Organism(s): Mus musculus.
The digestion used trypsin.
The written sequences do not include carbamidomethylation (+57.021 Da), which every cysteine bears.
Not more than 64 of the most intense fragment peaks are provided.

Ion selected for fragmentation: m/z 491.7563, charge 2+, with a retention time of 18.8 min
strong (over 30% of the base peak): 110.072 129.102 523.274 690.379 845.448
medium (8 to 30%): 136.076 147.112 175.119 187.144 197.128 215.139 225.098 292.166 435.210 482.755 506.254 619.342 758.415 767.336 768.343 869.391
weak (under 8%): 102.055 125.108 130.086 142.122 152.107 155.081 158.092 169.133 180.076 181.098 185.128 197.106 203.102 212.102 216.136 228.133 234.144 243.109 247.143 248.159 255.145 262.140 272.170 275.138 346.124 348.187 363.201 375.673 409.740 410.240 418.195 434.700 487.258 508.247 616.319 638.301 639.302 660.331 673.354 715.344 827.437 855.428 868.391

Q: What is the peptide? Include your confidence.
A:
* HSGTISQPR (highly likely, 85%)

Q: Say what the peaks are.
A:
  110.07 imm H
  845.45 y8
  758.42 y7
  482.76 p-H2O 2+
  225.10 b2
  175.12 y1
  292.17 y5-NH3 2+
  255.15 y2-NH3
  487.26 y4
  827.44 y8-H2O
  272.17 y2
  197.11 a2
  158.09 y1-NH3
Probable co-eluting peptide: YKAIASNSK [z=2] - y1 147.11, y2 234.14, y3 348.19, b3 363.20, y5 506.25, y6 619.34, y7 690.38